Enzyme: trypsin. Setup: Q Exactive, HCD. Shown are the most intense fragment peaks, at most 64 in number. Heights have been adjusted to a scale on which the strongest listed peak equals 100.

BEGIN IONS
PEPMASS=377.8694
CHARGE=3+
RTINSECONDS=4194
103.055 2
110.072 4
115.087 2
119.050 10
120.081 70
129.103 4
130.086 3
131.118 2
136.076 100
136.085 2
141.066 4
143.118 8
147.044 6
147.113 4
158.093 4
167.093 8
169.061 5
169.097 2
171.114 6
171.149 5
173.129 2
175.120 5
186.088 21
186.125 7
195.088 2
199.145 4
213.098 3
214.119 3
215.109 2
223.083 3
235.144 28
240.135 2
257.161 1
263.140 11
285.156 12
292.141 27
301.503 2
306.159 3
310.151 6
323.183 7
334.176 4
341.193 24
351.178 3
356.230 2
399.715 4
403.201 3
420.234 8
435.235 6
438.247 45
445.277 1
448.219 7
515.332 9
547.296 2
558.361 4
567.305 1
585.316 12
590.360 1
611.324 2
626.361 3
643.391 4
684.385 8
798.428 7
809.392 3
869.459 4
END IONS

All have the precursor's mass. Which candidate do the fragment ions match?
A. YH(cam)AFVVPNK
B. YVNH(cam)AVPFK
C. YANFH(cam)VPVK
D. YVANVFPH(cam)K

Answer: D
Per candidate, the matched b and y ions number 1 for A, 4 for B, 1 for C and 13 for D.

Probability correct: 0.90
Fragment ions: imm H at 110.072; imm F at 120.081; y1-H2O at 129.103; y1-NH3 at 130.086; imm Y at 136.076; VA-CO internal at 143.118; y1 at 147.113; AN-CO internal at 158.093; VA internal at 171.114; AN internal at 186.088; NV-CO internal at 186.125; NV internal at 214.119; a2 at 235.144; b2 at 263.140; VAN internal at 285.156; PH(cam) internal at 292.141; y2-H2O at 323.183; b3 at 334.176; y2 at 341.193; y6++ at 399.715; y3-H2O at 420.234; y7++ at 435.235; y3 at 438.247; b4 at 448.219; b5 at 547.296; y4-H2O at 567.305; y4 at 585.316; y5 at 684.385; y6 at 798.428; y7 at 869.459